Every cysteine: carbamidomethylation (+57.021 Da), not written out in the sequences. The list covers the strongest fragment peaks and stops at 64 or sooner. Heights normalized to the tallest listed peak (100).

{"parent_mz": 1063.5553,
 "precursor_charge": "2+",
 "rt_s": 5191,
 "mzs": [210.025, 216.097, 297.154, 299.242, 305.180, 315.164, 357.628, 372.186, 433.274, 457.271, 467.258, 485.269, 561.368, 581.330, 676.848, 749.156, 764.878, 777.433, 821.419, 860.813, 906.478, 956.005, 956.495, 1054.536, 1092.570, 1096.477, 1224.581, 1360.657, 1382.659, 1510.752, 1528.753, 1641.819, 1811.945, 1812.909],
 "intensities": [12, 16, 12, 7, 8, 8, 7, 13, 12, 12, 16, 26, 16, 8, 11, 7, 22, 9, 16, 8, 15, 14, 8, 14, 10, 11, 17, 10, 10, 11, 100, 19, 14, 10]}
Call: NTVGLLPAHMWETDKKTGK
Confidence: 0.99
Mods: none
Monoisotopic mass: 2125.0990 Da
Bonds covered: 12 of 18
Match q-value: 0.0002
Fragment annotation:
mz,ion
216.097,b2
297.154,b3-H2O
305.180,y3
315.164,b3
372.186,b4
433.274,y4
457.271,a5
467.258,b5-H2O
485.269,b5
561.368,y5
581.330,b6-NH3
764.878,y13++
777.433,y7
821.419,y14++
906.478,y8
956.005,y17++
1054.536,prec-H2O++
1092.570,y9
1360.657,y11
1510.752,y13-H2O
1528.753,y13
1641.819,y14
1811.945,y16

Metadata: The study's record names Leishmania tarentolae and Trypanosoma cruzi cruzi. Digestion of the proteins employed trypsin. Acquisition was done on Q Exactive.